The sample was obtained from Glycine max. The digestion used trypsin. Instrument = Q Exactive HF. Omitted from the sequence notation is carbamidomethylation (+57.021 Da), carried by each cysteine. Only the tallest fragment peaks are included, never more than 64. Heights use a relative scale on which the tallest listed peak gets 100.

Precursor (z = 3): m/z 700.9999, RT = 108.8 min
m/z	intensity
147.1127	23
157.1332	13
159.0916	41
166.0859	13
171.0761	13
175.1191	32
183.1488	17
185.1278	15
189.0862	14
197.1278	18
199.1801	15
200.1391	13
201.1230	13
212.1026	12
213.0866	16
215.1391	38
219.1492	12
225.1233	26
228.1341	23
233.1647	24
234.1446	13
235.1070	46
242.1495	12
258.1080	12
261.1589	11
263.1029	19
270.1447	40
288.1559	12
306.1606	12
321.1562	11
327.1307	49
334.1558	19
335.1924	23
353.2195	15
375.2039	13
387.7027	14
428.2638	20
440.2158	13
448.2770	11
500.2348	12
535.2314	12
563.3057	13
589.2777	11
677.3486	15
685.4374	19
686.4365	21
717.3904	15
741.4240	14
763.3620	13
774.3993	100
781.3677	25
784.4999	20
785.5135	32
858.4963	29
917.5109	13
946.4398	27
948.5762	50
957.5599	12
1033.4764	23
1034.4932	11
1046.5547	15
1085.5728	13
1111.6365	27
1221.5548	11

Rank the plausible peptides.
VGSGFWFVSTSGDPNDITSK
Estimated probability: 99%
Close rivals: n/a

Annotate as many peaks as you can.
m/z 147.1127: y1
m/z 234.1446: y2
m/z 270.1447: VST-H2O internal
m/z 288.1559: VST internal
m/z 327.1307: DPN internal
m/z 335.1924: y3
m/z 387.7027: y7 2+
m/z 440.2158: PNDI internal
m/z 448.2770: y4
m/z 563.3057: y5
m/z 677.3486: y6
m/z 763.3620: b7-H2O
m/z 774.3993: y7
m/z 781.3677: b7
m/z 946.4398: y9
m/z 1033.4764: y10
m/z 1221.5548: y12

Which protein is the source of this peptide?
Putative Kunitz trypsin protease inhibitor (KTI-3, B1ACD3), residues 122 to 141.

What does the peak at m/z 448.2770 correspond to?
The identity of the m/z 448.2770 peak is y4: the last 4 residues (ITSK), charge 1+.